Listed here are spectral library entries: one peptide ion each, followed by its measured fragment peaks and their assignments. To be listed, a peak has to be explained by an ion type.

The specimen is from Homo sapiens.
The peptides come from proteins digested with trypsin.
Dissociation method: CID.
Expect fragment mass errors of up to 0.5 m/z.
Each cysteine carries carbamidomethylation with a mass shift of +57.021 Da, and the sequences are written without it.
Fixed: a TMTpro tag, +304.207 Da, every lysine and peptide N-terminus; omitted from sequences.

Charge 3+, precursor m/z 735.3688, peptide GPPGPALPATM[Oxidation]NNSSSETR
355.71 ... 11 = b5(2+)
362.22 ... 7 = b1
447.75 ... 34 = y8(2+) or b7(2+)
492.26 ... 9 = y4
579.28 ... 8 = y5
613.40 ... 36 = b4
655.75 ... 87 = y12(2+) or b11(2+)
666.33 ... 8 = y6
703.35 ... 15 = y13-H2O(2+)
712.26 ... 8 = y13(2+)
780.34 ... 7 = y7
781.47 ... 38 = b6
782.41 ... 8 = b6 isotope
813.42 ... 9 = b14(2+)
894.53 ... 100 = b7 or y8
1142.50 ... 8 = y10
1292.56 ... 9 = y12-H2O
1293.54 ... 11 = y12-NH3
1310.57 ... 46 = y12
1311.56 ... 17 = y12 isotope
Estimated confidence: 99%

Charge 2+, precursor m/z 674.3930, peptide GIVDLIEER
304.18 ... 28 = y2
362.21 ... 5 = b1
475.26 ... 13 = b2
574.31 ... 10 = b3
575.14 ... 5 = b3 isotope
659.35 ... 100 = y5
660.39 ... 17 = y5 isotope
665.35 ... 21 = p-H2O(2+)
689.41 ... 87 = b4
690.41 ... 12 = b4 isotope
774.28 ... 5 = y6
802.50 ... 21 = b5
873.48 ... 11 = y7
915.56 ... 21 = b6
1044.60 ... 40 = b7
1045.58 ... 11 = b7 isotope
1173.67 ... 14 = b8
1174.69 ... 5 = b8 isotope
Estimated confidence: 99%